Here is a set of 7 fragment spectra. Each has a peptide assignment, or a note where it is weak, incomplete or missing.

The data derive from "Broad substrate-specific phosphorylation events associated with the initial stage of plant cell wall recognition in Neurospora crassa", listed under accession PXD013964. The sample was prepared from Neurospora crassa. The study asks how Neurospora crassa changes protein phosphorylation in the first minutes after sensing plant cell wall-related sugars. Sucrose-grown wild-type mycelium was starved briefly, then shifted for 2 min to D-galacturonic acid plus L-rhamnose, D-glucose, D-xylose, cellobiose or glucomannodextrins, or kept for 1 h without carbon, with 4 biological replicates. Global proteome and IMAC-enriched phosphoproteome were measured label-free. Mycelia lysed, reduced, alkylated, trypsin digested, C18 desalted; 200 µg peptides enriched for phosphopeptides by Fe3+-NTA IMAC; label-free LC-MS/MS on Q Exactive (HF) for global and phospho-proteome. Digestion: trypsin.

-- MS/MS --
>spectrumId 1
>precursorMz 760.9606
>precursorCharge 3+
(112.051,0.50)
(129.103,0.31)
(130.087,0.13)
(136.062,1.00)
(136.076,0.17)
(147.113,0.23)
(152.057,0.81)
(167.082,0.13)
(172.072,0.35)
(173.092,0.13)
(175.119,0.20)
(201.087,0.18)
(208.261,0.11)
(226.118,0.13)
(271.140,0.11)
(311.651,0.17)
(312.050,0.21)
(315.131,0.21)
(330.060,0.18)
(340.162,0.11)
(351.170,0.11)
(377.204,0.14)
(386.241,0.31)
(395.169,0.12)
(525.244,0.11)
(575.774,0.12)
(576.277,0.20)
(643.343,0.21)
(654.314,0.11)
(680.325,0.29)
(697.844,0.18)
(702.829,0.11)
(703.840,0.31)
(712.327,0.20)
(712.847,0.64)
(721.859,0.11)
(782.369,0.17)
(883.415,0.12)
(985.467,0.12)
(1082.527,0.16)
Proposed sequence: AES[Phospho]PEREYAS[Phospho]DDGAGAEPAAK
Confidence: 0.40
Close rivals: AES[Phospho]PEREY[Phospho]ASDDGAGAEPAAK (0.15); something unlisted (0.45)
Explained peaks (top candidate): 129.103 (y1-H2O), 386.241 (y4), 147.113 (y1), 643.343 (y7), 201.087 (b2), 136.076 (imm Y), 377.204 (y9-H2O²⁺), 173.092 (a2), 130.087 (y1-NH3)

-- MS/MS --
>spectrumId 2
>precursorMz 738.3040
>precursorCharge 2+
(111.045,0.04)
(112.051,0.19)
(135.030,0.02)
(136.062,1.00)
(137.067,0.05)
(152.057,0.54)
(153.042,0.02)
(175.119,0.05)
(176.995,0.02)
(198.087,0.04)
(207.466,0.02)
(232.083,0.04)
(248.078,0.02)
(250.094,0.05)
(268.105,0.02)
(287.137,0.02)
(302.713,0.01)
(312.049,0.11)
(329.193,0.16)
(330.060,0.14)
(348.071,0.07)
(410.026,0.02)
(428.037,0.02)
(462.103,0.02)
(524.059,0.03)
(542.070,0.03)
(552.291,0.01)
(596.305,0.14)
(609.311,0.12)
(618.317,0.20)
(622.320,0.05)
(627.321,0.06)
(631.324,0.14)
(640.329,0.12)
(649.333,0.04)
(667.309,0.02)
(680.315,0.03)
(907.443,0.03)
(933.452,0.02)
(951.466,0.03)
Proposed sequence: GSAAATS[Phospho]RPTS[Phospho]PGR
Confidence: 0.40
Close rivals: GSAAAT[Phospho]SRPTS[Phospho]PGR (0.25); GS[Phospho]AAATSRPTS[Phospho]PGR (0.10); GSAAATSRPT[Phospho]S[Phospho]PGR (0.05); something unlisted (0.20)
Explained peaks (top candidate): 329.193 (y3), 596.305 (y6-H3PO4), 175.119 (y1), 198.087 (b3-H2O), 287.137 (b4)

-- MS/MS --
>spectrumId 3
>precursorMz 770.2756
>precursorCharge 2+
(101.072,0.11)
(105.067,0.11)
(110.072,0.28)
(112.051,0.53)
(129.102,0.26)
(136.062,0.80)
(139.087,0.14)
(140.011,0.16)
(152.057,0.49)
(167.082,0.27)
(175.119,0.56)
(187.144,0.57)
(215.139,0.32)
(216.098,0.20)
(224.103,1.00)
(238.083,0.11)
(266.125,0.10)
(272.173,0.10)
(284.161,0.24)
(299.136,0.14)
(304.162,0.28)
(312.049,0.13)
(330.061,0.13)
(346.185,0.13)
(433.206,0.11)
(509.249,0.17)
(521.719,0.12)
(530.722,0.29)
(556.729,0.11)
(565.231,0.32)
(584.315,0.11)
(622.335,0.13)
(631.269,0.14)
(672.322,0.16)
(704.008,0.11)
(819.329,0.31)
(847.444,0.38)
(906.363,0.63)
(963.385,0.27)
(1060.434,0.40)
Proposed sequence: TLS[Phospho]PGSGMS[Phospho]EEER
Confidence: 0.98
Explained peaks: 906.363 (y8-H3PO4), 187.144 (a2), 175.119 (y1), 1060.434 (y10-H3PO4), 215.139 (b2), 819.329 (y7-H3PO4), 530.722 (y10-H3PO4²⁺), 304.162 (y2), 963.385 (y9-H3PO4), 284.161 (b3-H3PO4), 631.269 (y5-H3PO4), 299.136 (PGSG internal), 433.206 (y3)

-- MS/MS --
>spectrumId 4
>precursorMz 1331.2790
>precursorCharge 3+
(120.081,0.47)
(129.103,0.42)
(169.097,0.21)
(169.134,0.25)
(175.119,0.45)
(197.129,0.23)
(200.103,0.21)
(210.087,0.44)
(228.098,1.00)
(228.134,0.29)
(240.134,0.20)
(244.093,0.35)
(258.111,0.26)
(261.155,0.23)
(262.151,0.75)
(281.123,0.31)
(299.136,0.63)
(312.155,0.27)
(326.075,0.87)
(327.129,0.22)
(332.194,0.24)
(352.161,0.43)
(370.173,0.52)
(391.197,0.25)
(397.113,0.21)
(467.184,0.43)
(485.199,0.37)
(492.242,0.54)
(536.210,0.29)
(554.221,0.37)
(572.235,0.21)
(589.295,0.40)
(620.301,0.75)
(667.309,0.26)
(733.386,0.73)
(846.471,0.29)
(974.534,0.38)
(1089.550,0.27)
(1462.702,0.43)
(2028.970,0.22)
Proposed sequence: S[Phospho]SAAADSIANSNINTTHLDPVDAAIMNQDQIIQTESR
Confidence: 0.55
Close rivals: SS[Phospho]AAADSIANSNINTTHLDPVDAAIMNQDQIIQTESR (0.35)
Explained peaks (top candidate): 228.098 (b3-H3PO4), 326.075 (b3), 620.301 (y5), 262.151 (y2), 733.386 (y6), 299.136 (b4-H3PO4), 492.242 (y4), 370.173 (b5-H3PO4), 175.119 (y1), 1462.702 (y12), 974.534 (y8), 485.199 (b6-H3PO4), 244.093 (QD internal), 228.134 (NI internal), 846.471 (y7), 1089.550 (y9), 312.155 (DPV internal), 258.111 (AAD internal), 391.197 (y3), 169.134 (PV-CO internal), 197.129 (PV internal), 397.113 (b4), 572.235 (b7-H3PO4)

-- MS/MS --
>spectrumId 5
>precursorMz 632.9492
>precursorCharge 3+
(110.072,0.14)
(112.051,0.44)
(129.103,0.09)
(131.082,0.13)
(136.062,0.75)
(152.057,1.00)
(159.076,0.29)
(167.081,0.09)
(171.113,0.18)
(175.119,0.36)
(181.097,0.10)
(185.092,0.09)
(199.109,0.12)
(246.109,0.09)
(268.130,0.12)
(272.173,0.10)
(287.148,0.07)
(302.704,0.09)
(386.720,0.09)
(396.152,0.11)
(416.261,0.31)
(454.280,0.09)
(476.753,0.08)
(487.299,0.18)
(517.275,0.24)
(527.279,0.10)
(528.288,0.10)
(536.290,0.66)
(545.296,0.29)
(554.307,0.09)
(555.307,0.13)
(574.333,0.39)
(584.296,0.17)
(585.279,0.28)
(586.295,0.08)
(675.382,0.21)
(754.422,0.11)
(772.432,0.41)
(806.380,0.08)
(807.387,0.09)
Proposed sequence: TGSPTSTS[Phospho]PNDPTSAGAIR
Confidence: 0.90
Explained peaks: 772.432 (y8), 574.333 (y6), 175.119 (y1), 416.261 (y4), 159.076 (b2), 675.382 (y7), 487.299 (y5), 584.296 (y12-H3PO4²⁺), 131.082 (a2), 754.422 (y8-H2O), 246.109 (b3), 386.720 (y8²⁺)

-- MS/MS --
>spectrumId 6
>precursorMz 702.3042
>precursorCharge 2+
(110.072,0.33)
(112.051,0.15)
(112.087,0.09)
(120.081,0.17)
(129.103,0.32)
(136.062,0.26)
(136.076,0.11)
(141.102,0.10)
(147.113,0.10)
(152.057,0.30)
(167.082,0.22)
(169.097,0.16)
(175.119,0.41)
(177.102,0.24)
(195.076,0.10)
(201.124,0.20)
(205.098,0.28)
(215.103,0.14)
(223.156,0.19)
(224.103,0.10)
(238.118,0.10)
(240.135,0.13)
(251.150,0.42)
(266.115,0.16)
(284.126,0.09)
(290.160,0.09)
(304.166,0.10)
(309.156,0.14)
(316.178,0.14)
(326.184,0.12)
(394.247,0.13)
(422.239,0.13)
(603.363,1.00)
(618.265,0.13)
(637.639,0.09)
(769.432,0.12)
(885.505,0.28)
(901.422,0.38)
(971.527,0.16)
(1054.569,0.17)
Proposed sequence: GFVTPSVGADS[Phospho]MR
Confidence: 0.75
Close rivals: GFVTPS[Phospho]VGADSMR (0.15)
Explained peaks (top candidate): 175.119 (y1), 901.422 (y9-H3PO4), 205.098 (b2), 177.102 (a2), 120.081 (imm F), 618.265 (y6-H3PO4), 304.166 (b3), 112.087 (imm R-NH3)

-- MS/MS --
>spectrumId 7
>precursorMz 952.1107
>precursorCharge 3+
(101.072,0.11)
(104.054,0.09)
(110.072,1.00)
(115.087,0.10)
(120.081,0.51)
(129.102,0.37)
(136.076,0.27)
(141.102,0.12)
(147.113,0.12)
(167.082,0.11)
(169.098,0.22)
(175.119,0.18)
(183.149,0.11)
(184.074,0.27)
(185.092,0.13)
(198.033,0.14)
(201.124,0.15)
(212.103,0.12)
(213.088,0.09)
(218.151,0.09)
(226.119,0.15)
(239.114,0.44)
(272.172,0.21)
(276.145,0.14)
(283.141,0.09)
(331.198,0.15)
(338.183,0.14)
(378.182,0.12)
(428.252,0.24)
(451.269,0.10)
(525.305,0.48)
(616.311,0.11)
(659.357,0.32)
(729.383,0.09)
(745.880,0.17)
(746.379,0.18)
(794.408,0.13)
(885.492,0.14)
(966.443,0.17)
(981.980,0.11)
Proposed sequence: HTVILDDPYPDPAGMREPSAS[Phospho]PPPSK
Confidence: 0.70
Close rivals: HTVILDDPYPDPAGMREPS[Phospho]ASPPPSK (0.20)
Explained peaks (top candidate): 110.072 (imm H), 525.305 (y5), 239.114 (b2), 129.102 (y1-H2O), 136.076 (imm Y), 428.252 (y4), 169.098 (PA internal), 746.379 (y15-H3PO4²⁺ M+1), 745.880 (y15-H3PO4²⁺), 226.119 (PAG internal), 201.124 (TV internal), 331.198 (y3), 338.183 (b3), 794.408 (b7), 185.092 (PS internal), 147.113 (y1), 141.102 (PA-CO internal), 981.980 (y19-H3PO4²⁺), 167.082 (PS-H2O internal), 451.269 (b4), 104.054 (imm M), 213.088 (DP internal)